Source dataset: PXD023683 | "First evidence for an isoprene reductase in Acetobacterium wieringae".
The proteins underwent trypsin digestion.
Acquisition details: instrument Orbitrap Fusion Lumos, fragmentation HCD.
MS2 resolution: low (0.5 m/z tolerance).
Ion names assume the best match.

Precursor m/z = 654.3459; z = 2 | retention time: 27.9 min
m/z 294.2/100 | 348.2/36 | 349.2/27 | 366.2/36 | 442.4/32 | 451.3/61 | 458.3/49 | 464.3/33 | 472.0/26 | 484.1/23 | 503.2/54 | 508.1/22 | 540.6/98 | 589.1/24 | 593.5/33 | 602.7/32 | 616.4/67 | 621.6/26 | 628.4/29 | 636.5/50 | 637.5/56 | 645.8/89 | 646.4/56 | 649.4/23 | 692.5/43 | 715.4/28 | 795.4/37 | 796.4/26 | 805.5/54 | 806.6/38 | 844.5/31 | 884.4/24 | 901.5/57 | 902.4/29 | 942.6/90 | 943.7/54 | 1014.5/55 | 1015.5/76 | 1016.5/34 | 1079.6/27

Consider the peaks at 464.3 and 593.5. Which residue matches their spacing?
A gap of 129.2 fits glutamate (E), residue mass 129.0.

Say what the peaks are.
294.2 [y2], 348.2 [b3-H2O], 366.2 [b3], 464.3 [y4], 472.0 [y8++], 503.2 [b4], 508.1 [b9++], 540.6 [y9++], 593.5 [y5], 616.4 [b5], 692.5 [y6], 715.4 [b6], 805.5 [y7], 844.5 [b7], 884.4 [b8-NH3], 901.5 [b8], 902.4 [b8 isotope], 942.6 [y8], 943.7 [y8 isotope], 1014.5 [b9], 1079.6 [y9]

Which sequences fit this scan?
NNHHIVEGIFK
Match probability: 0.99

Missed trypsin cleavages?
It has none.

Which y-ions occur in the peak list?
y2, y4, y5, y6, y7, y8 and y9.